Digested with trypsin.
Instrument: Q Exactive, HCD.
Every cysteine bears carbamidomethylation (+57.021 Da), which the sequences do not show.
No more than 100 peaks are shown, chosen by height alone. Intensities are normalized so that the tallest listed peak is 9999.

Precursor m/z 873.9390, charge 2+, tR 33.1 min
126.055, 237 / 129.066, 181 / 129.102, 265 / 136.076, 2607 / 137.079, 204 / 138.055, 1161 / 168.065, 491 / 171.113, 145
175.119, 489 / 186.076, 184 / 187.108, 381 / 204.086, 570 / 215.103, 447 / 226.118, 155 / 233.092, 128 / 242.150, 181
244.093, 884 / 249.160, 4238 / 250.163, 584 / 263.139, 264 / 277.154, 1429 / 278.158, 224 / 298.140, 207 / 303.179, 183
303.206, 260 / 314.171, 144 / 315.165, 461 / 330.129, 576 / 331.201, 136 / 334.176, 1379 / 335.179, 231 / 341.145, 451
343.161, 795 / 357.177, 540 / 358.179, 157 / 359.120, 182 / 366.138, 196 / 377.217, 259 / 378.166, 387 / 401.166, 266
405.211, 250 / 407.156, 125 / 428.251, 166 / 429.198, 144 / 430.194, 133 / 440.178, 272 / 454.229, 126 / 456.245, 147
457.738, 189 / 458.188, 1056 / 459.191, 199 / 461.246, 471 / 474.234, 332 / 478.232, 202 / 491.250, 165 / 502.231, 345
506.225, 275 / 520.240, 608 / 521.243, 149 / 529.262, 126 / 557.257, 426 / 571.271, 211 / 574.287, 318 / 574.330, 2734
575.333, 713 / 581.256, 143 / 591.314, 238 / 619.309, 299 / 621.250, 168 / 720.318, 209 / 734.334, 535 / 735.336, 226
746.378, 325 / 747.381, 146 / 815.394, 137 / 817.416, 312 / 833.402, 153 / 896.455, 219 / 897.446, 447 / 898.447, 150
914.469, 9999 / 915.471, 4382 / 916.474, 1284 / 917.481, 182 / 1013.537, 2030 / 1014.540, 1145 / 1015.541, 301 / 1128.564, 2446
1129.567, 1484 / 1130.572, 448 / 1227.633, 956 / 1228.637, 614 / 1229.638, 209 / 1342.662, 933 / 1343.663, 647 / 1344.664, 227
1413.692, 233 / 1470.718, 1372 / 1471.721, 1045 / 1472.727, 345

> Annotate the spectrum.
  175.119 y1
  303.179 y3
  461.246 y5
  574.330 y6
  746.378 y8
  817.416 y9
  914.469 y10
  457.738 y10++
  1013.537 y11
  1128.564 y12
  1227.633 y13
  1342.662 y14
  1413.692 y15
  1470.718 y16
  277.154 b2
  334.176 b3
  405.211 b4
  520.240 b5
  619.309 b6
  734.334 b7
  833.402 b8
  896.455 y10-H2O
  897.446 y10-NH3
  502.231 b5-H2O
  815.394 b8-H2O
  249.160 a2
  377.217 a4
  591.314 a6
  129.066 int(GA)
  171.113 int(IG)
  187.108 int(DV-CO)
  215.103 int(DV)
  226.118 int(PAG)
  242.150 int(IGA)
  244.093 int(GAD)
  314.171 int(VDV)
  330.129 int(DVD)
  341.145 int(PAGD)
  343.161 int(GADV)
  357.177 int(IGAD)
  401.166 int(ADVD)
  429.198 int(DVDV)
  454.229 int(PAGDI)
  136.076 immonium Y
  137.079 immonium Y isotope
  250.163 a2 isotope
  278.158 b2 isotope
  335.179 b3 isotope
  358.179 int(IGAD) isotope
  521.243 b5 isotope
  575.333 y6 isotope
  735.336 b7 isotope
  747.381 y8 isotope
  898.447 y10-NH3 isotope
  915.471 y10 isotope
  916.474 y10 2nd isotope
  917.481 y10 3rd isotope
  1014.540 y11 isotope
  1015.541 y11 2nd isotope
  1129.567 y12 isotope
  1130.572 y12 2nd isotope
  1228.637 y13 isotope
  1229.638 y13 2nd isotope
  1343.663 y14 isotope
  1344.664 y14 2nd isotope
  1471.721 y16 isotope
  1472.727 y16 2nd isotope

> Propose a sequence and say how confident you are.
YIGADVDVPAGDIGTGAR (0.99)

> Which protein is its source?
Glutamate dehydrogenase (gdh, C7G5J4), residues 155 to 172.

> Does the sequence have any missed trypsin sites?
None present.